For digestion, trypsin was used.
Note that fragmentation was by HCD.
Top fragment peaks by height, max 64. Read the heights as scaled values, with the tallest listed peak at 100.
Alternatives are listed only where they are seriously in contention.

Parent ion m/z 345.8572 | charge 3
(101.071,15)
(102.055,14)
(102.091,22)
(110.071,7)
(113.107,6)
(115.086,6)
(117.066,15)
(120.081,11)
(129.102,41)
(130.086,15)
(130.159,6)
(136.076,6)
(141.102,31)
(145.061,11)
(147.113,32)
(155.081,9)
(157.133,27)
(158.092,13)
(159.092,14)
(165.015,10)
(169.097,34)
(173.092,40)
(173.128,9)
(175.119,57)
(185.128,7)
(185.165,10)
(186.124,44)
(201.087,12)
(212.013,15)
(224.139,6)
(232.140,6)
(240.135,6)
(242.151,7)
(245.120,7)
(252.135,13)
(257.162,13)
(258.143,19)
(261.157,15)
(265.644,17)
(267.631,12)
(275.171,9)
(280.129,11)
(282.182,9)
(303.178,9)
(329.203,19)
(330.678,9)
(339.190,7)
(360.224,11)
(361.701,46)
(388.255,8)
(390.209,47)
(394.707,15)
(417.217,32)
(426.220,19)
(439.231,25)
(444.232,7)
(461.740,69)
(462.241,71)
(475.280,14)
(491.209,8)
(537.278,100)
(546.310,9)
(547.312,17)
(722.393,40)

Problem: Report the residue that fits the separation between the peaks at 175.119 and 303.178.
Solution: A gap of 128.059 fits glutamine (Q), residue mass 128.059.

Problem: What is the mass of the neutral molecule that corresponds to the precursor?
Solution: Neutral mass = 3 × (m/z − 1.00728) = 1034.550 Da.

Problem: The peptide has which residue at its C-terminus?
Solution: That is arginine (R).

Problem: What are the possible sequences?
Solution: IAEK(+57.02)FSQR (good, 90%)

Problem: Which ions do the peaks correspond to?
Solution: 101.071: immonium Q; 102.055: immonium E; 120.081: immonium F; 157.133: a2; 158.092: y1-NH3; 175.119: y1; 185.128: b2; 303.178: y2; 361.701: y5++; 390.209: y3; 417.217: y6-H2O++; 426.220: y6++; 461.740: y7++; 462.241: y7++ iso1; 537.278: y4; 722.393: y5

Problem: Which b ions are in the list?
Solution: b2.

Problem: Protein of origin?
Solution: Secretogranin-1 (CHGB, P05060), residues 669 to 676.